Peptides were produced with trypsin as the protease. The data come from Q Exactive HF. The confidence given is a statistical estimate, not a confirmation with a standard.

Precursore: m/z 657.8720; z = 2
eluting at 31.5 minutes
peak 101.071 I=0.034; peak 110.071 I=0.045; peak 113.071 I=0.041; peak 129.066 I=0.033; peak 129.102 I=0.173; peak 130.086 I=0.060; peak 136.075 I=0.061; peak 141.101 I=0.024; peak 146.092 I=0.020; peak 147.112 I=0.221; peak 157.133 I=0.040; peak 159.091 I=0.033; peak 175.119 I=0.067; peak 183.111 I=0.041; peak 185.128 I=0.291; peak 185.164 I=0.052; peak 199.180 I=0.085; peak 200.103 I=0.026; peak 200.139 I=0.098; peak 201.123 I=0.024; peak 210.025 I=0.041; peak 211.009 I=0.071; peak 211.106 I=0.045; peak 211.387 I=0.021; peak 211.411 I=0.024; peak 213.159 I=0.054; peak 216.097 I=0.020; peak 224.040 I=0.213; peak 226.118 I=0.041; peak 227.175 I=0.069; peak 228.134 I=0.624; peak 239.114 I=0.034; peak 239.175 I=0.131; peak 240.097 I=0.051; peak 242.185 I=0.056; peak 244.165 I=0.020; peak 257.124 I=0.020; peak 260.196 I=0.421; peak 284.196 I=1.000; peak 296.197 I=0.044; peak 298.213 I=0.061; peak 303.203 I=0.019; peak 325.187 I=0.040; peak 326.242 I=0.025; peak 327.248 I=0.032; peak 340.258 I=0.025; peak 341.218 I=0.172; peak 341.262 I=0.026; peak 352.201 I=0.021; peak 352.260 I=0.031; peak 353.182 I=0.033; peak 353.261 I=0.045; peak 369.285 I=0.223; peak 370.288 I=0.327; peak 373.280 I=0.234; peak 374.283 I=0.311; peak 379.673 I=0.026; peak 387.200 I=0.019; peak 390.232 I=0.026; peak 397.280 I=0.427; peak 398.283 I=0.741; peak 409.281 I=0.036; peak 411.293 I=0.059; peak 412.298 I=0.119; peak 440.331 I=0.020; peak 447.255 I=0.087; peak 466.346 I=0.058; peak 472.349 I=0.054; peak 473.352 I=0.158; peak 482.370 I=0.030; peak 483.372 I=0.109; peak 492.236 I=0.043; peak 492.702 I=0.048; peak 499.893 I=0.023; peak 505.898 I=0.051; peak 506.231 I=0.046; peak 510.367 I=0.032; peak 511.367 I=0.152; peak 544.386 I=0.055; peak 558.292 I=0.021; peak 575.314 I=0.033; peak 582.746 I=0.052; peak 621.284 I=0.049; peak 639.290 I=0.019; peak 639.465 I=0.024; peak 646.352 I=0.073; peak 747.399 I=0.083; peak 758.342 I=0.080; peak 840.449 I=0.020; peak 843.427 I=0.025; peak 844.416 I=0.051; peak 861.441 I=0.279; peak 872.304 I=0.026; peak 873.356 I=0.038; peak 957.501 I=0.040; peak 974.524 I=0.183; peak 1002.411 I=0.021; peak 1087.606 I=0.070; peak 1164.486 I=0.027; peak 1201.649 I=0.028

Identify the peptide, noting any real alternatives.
{"INIINTAQGSGVK": 0.99}

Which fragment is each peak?
101.071 -> immonium Q; 129.102 -> y1-H2O; 130.086 -> y1-NH3; 147.112 -> y1; 200.139 -> a2; 211.106 -> b2-NH3; 228.134 -> b2; 257.124 -> internal AQG; 303.203 -> y3; 341.218 -> b3; 390.232 -> y4; 447.255 -> y5; 558.292 -> y6-NH3; 575.314 -> y6; 646.352 -> y7; 747.399 -> y8; 843.427 -> y9-H2O; 844.416 -> y9-NH3; 861.441 -> y9; 957.501 -> y10-NH3; 974.524 -> y10; 1087.606 -> y11; 1201.649 -> y12

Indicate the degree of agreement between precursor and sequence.
The error is -0.7 ppm relative to the theoretical m/z of 657.8724.

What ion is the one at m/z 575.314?
mz=575.314; ion=y6; description=the last 6 residues (QGSGVK), charge 1+